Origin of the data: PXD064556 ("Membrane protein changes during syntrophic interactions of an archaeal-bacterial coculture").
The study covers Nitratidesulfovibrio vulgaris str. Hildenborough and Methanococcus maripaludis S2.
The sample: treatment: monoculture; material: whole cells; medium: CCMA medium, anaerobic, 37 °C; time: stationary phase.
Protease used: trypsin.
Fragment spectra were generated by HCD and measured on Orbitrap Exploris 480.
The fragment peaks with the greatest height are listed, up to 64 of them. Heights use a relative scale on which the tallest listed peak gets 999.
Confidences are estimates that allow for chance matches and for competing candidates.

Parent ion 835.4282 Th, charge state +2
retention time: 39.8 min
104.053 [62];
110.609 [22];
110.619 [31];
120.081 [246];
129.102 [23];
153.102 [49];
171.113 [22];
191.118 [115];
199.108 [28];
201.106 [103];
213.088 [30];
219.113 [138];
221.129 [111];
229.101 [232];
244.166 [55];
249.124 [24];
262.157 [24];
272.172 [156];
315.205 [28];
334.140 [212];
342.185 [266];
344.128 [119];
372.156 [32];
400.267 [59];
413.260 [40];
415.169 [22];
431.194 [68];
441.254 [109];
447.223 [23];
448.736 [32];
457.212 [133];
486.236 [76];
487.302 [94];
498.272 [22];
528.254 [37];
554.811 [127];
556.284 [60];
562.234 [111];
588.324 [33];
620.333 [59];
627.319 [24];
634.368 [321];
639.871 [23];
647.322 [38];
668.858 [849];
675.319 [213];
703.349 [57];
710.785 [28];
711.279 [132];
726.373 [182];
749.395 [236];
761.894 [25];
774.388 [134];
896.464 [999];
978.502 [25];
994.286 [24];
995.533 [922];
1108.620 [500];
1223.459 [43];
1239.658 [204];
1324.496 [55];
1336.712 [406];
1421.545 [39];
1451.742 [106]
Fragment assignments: 104.053 (imm(M)) | 120.081 (imm(F)) | 191.118 (a2) | 201.106 (b2-H2O) | 219.113 (b2) | 334.140 (b3) | 447.223 (b4) | 668.858 (y12(2+)) | 726.373 (y13(2+)) | 749.395 (y7) | 1336.712 (y12) | 1451.742 (y13)
Possible sequences:
#1 AFDLLDM[+15.9949]VGLADFAR: 0.35
Measured neutral mass: 1668.842 Da